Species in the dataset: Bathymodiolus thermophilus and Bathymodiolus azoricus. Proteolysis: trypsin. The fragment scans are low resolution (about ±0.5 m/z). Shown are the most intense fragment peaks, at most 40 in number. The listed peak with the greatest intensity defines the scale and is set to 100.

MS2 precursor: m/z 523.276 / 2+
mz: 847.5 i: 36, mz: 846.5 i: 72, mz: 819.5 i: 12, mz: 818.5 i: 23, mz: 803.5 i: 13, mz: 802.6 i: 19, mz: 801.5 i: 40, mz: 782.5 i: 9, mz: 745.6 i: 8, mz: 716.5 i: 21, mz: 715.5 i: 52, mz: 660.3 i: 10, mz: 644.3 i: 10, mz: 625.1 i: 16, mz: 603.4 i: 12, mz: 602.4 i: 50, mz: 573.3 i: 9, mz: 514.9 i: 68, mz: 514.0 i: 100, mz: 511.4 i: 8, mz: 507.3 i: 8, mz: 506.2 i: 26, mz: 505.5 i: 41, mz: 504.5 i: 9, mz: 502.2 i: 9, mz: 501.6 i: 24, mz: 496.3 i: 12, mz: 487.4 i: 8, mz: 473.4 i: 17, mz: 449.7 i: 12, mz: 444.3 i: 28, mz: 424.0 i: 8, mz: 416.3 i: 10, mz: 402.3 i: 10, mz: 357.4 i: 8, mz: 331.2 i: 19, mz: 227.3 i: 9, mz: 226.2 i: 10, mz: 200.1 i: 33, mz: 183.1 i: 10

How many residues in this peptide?
9 residues.

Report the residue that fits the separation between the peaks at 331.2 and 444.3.
The match is leucine or isoleucine (L/I): gap 113.1, residue mass 113.1.

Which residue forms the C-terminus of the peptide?
Arginine (R)

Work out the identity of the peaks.
402.3 -> y3 +NLR; 473.4 -> y4 +A; 602.4 -> y5 +E; 715.5 -> y6 +I; 846.5 -> y7 +M; 424.0 -> y7^2; 200.1 -> b2 +AQ; 331.2 -> b3 +M; 444.3 -> b4 +I; 573.3 -> b5 +E; 644.3 -> b6 +A; 183.1 -> b2-NH3; 416.3 -> a4; 514.0 -> precursor-H2O^2; 603.4 -> y5 M+1; 716.5 -> y6 M+1; 847.5 -> y7 M+1

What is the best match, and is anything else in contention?
- AQMIEANLR (prob. 0.99)

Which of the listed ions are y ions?
y3, y4, y5, y6 and y7.